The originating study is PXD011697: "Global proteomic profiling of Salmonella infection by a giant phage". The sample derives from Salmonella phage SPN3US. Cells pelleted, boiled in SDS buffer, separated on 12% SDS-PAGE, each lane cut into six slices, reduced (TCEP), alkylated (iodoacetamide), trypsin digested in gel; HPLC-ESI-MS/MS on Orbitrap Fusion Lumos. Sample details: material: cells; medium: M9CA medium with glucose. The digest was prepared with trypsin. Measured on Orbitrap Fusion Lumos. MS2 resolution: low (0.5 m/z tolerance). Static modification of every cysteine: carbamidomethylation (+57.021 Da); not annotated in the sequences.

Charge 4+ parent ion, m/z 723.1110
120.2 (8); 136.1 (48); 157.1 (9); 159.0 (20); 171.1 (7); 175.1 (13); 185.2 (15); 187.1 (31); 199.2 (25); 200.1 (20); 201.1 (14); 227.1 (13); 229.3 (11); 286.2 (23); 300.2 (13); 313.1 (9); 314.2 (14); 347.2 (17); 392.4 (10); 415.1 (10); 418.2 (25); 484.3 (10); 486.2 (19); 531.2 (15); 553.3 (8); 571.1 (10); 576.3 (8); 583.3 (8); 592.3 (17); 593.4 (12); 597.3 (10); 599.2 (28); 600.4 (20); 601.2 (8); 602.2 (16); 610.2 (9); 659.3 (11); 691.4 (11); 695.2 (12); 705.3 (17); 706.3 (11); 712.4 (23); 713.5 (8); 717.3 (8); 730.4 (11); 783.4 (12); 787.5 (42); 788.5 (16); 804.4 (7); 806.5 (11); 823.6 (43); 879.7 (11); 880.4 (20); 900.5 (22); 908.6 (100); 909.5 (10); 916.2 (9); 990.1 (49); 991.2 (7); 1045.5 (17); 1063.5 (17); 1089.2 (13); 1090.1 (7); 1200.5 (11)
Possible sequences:
#1 DAVEALLAQYGLADCVHYLGQALAGDR (prob. 0.99)
Modified residues: only the fixed ones
Elemental formula: C126H197N35O41S
Monoisotopic mass: 2888.4127 Da
Share of listed intensity explained: 59%
Bonds covered: 20 of 26
Precursor neutral mass: 2888.415 Da
Residues the ladder does not order: D1-A2, G11-L12, A13-V16, G25-D26
Peak identities: y1 (175.1) | y3 (347.2) | y4 (418.2) | y5 (531.2) | y6 (602.2) | y7 (730.4) | y8 (787.5) | y9 (900.5) | y10 (1063.5) | y11 (1200.5) | y15^2 (823.6) | y17^2 (908.6) | y18^2 (990.1) | b2 (187.1) | b3 (286.2) | b4 (415.1) | b5 (486.2) | b6 (599.2) | b7 (712.4) | b8 (783.4) | b8^2 (392.4) | y1-H2O (157.1) | a2 (159.0) | imm Y (136.1) | b7 13C (713.5) | y8 13C (788.5)